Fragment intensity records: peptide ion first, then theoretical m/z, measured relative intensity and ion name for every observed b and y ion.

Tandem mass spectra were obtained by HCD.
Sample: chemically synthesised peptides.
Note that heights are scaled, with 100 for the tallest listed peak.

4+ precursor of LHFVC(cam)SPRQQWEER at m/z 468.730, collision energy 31
<peaks>
	(175.119, 34) "y1"
	(251.150, 81) "b2"
	(304.162, 72) "y2"
	(310.145, 2) "y4^2+"
	(329.163, 2) "b5^2+"
	(376.856, 4) "y8^3+"
	(398.219, 57) "b3"
	(433.204, 100) "y3"
	(497.287, 32) "b4"
	(499.255, 3) "b8^2+"
	(516.255, 5) "y7^2+"
	(563.285, 11) "b9^2+"
	(564.781, 89) "y8^2+"
	(608.297, 32) "y9^2+"
	(619.283, 28) "y4"
	(627.314, 24) "b10^2+"
	(657.318, 10) "b5"
	(688.312, 11) "y10^2+"
	(720.354, 4) "b11^2+"
	(737.846, 3) "y11^2+"
	(744.350, 2) "b6"
	(747.342, 4) "y5"
</peaks>

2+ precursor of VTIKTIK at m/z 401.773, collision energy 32
<peaks>
	(147.113, 83) "y1"
	(201.123, 57) "b2"
	(260.197, 13) "y2"
	(301.715, 12) "y5^2+"
	(352.239, 67) "y6^2+"
	(361.245, 36) "y3"
	(489.340, 49) "y4"
	(602.424, 88) "y5"
	(703.471, 100) "y6"
</peaks>

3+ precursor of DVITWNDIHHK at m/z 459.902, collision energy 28
<peaks>
	(147.113, 16) "y1"
	(215.103, 47) "b2"
	(267.661, 2) "y4^2+"
	(284.172, 20) "y2"
	(325.174, 1) "y5^2+"
	(328.187, 4) "b3"
	(382.196, 3) "y6^2+"
	(421.231, 19) "y3"
	(429.234, 3) "b4"
	(475.236, 49) "y7^2+"
	(525.759, 100) "y8^2+"
	(534.315, 14) "y4"
	(582.301, 72) "y9^2+"
	(649.342, 17) "y5"
	(763.385, 61) "y6"
	(949.464, 40) "y7"
	(1050.512, 14) "y8"
</peaks>

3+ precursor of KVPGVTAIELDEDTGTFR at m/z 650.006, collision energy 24
<peaks>
	(175.119, 7) "y1"
	(228.171, 30) "b2"
	(291.156, 2) "y5^2+"
	(322.187, 12) "y2"
	(327.203, 10) "b7^2+"
	(348.669, 1) "y6^2+"
	(382.245, 1) "b4"
	(383.745, 12) "b8^2+"
	(413.190, 2) "y7^2+"
	(423.235, 12) "y3"
	(448.266, 27) "b9^2+"
	(470.704, 6) "y8^2+"
	(480.257, 47) "y4"
	(481.313, 17) "b5"
	(504.808, 12) "b10^2+"
	(527.246, 15) "y9^2+"
	(562.322, 8) "b11^2+"
	(581.304, 44) "y5"
	(582.361, 8) "b6"
	(591.767, 4) "y10^2+"
	(626.843, 5) "b12^2+"
	(648.309, 6) "y11^2+"
	(653.398, 50) "b7"
	(683.828, 1) "y12^2+"
	(684.356, 3) "b13^2+"
	(696.331, 65) "y6"
	(734.352, 2) "y13^2+"
	(734.880, 7) "b14^2+"
	(763.391, 1) "b15^2+"
	(766.482, 38) "b8"
	(813.915, 1) "b16^2+"
	(825.374, 50) "y7"
	(860.923, 24) "y16^2+"
	(895.525, 79) "b9"
	(910.457, 1) "y17^2+"
	(940.401, 100) "y8"
	(1008.609, 12) "b10"
	(1053.485, 39) "y9"
	(1123.636, 8) "b11"
	(1182.527, 21) "y10"
	(1252.678, 2) "b12"
	(1295.611, 3) "y11"
	(1367.705, 2) "b13"
</peaks>

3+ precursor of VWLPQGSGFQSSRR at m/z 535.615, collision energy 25
<peaks>
	(175.119, 1) "y1"
	(286.155, 31) "b2"
	(399.239, 6) "b3"
	(491.247, 1) "y9^2+"
	(555.276, 2) "y10^2+"
	(603.802, 100) "y11^2+"
	(660.344, 50) "y12^2+"
	(753.384, 7) "y13^2+"
</peaks>

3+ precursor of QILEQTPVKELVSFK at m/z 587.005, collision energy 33
<peaks>
	(147.113, 48) "y1"
	(242.150, 17) "b2"
	(294.181, 29) "y2"
	(355.234, 2) "b3"
	(381.213, 44) "y3"
	(425.755, 10) "y7^2+"
	(475.289, 2) "y8^2+"
	(480.282, 19) "y4"
	(523.816, 60) "y9^2+"
	(574.340, 32) "y10^2+"
	(593.366, 17) "y5"
	(638.369, 27) "y11^2+"
	(640.366, 7) "b11^2+"
	(689.901, 1) "b12^2+"
	(702.890, 76) "y12^2+"
	(722.408, 30) "y6"
	(759.432, 100) "y13^2+"
	(815.974, 5) "y14^2+"
	(850.503, 33) "y7"
	(909.504, 2) "b8"
	(949.572, 12) "y8"
	(1046.625, 73) "y9"
	(1147.672, 15) "y10"
	(1275.731, 3) "y11"
</peaks>

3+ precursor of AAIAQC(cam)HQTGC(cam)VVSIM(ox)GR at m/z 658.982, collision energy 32
<peaks>
	(143.081, 21) "b2"
	(175.119, 8) "y1"
	(232.140, 10) "y2"
	(256.166, 41) "b3"
	(290.150, 2) "y5^2+"
	(327.203, 15) "b4"
	(339.684, 3) "y6^2+"
	(379.176, 15) "y3"
	(491.232, 4) "b9^2+"
	(492.260, 17) "y4"
	(579.292, 100) "y5"
	(599.758, 9) "b11^2+"
	(678.360, 81) "y6"
	(680.827, 19) "y12^2+"
	(760.842, 13) "y13^2+"
	(777.429, 17) "y7"
	(824.871, 10) "y14^2+"
	(860.390, 56) "y15^2+"
	(880.409, 4) "b8"
	(916.932, 17) "y16^2+"
	(937.459, 9) "y8"
	(981.457, 4) "b9"
	(994.481, 15) "y9"
	(1038.479, 7) "b10"
	(1095.529, 12) "y10"
	(1198.509, 9) "b11"
	(1223.587, 4) "y11"
</peaks>

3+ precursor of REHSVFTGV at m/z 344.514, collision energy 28
<peaks>
	(118.086, 73) "y1"
	(175.108, 24) "y2"
	(212.109, 14) "b3^2+"
	(255.625, 65) "b4^2+"
	(276.155, 5) "y3"
	(305.159, 45) "b5^2+"
	(378.693, 16) "b6^2+"
	(423.210, 31) "b3"
	(457.728, 6) "b8^2+"
	(510.242, 64) "b4"
	(609.310, 100) "b5"
	(756.379, 12) "b6"
</peaks>

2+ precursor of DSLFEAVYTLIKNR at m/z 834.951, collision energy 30
<peaks>
	(175.119, 27) "y1"
	(203.066, 11) "b2"
	(289.162, 13) "y2"
	(316.150, 36) "b3"
	(417.257, 19) "y3"
	(530.341, 21) "y4"
	(539.324, 10) "y9^2+"
	(592.261, 18) "b5"
	(643.425, 16) "y5"
	(663.298, 19) "b6"
	(677.380, 31) "y11^2+"
	(744.473, 35) "y6"
	(907.536, 100) "y7"
	(1006.604, 59) "y8"
	(1077.641, 70) "y9"
	(1206.684, 51) "y10"
	(1353.753, 25) "y11"
</peaks>

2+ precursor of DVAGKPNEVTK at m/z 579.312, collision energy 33
<peaks>
	(147.113, 32) "y1"
	(215.103, 50) "b2"
	(248.160, 33) "y2"
	(286.140, 20) "b3"
	(347.229, 8) "y3"
	(408.235, 9) "y7^2+"
	(436.745, 6) "y8^2+"
	(472.264, 77) "y9^2+"
	(521.798, 16) "y10^2+"
	(687.367, 100) "y6"
	(815.462, 8) "y7"
	(872.484, 35) "y8"
	(910.463, 8) "b9"
	(943.521, 55) "y9"
</peaks>

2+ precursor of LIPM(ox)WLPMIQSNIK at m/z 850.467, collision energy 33
<peaks>
	(147.113, 6) "y1"
	(227.175, 3) "b2"
	(260.197, 2) "y2"
	(374.240, 2) "y3"
	(461.272, 7) "y4"
	(465.758, 2) "y8^2+"
	(657.343, 3) "b5"
	(688.857, 1) "y11^2+"
	(702.414, 6) "y6"
	(737.383, 34) "y12^2+"
	(770.427, 1) "b6"
	(833.455, 2) "y7"
	(930.508, 100) "y8"
	(1043.592, 16) "y9"
	(1229.671, 23) "y10"
	(1376.707, 1) "y11"
	(1473.759, 4) "y12"
</peaks>

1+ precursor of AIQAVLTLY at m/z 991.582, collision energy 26
<peaks>
	(185.128, 1) "b2"
	(295.165, 2) "y2"
	(313.187, 19) "b3"
	(384.224, 65) "b4"
	(396.213, 2) "y3"
	(483.293, 96) "b5"
	(509.297, 6) "y4"
	(596.377, 48) "b6"
	(608.365, 9) "y5"
	(679.403, 100) "y6"
	(697.424, 46) "b7"
	(807.461, 1) "y7"
	(810.508, 10) "b8"
</peaks>

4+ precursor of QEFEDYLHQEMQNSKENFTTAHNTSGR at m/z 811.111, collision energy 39
<peaks>
	(175.119, 82) "y1"
	(232.140, 12) "y2"
	(258.108, 24) "b2"
	(319.172, 20) "y3"
	(336.165, 29) "y6^2+"
	(420.220, 36) "y4"
	(534.263, 100) "y5"
	(671.322, 81) "y6"
	(742.359, 54) "y7"
	(843.407, 60) "y8"
	(944.454, 53) "y9"
	(1026.464, 10) "y18^2+"
	(1062.453, 18) "b8"
	(1091.523, 25) "y10"
	(1205.566, 27) "y11"
	(1334.608, 18) "y12"
	(1462.703, 8) "y13"
</peaks>

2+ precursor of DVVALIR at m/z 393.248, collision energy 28
<peaks>
	(175.119, 7) "y1"
	(215.103, 33) "b2"
	(286.200, 3) "y5^2+"
	(288.203, 4) "y2"
	(314.171, 5) "b3"
	(385.208, 1) "b4"
	(401.287, 17) "y3"
	(472.324, 58) "y4"
	(571.393, 100) "y5"
</peaks>